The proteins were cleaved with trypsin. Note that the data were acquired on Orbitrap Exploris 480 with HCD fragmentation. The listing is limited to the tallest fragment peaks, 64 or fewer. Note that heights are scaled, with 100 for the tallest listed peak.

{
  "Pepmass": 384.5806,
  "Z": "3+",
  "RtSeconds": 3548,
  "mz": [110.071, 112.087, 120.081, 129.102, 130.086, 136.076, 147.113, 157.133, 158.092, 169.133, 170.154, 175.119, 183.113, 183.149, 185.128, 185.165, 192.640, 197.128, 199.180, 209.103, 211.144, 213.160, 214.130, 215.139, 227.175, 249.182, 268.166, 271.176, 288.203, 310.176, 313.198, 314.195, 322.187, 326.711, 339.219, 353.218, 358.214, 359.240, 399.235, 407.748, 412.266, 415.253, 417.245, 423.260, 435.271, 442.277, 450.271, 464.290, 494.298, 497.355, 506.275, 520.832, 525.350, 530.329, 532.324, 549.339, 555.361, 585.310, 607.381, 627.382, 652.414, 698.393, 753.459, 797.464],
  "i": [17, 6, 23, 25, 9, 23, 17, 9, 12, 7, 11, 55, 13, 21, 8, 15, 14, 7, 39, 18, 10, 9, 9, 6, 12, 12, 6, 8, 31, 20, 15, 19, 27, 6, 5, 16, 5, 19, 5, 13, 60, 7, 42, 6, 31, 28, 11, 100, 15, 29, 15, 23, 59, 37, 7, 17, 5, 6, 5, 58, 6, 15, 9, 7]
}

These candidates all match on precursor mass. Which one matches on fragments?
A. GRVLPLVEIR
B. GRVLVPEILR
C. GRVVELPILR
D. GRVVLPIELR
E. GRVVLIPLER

Answer D: GRVVLPIELR. Looking at matched b and y ions, we get 5 for A, 8 for B, 5 for C, 10 for D and 8 for E.

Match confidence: high, 99%
Fragment assignments:
412.266: b4
525.350: b5
627.382: y5
175.119: y1
417.245: y3
530.329: y4
288.203: y2
497.355: a5
359.240: b7-H2O++
314.195: y5++
313.198: b3
158.092: y1-NH3
214.130: b2
271.176: y2-NH3
112.087: immonium R-NH3
399.235: y3-H2O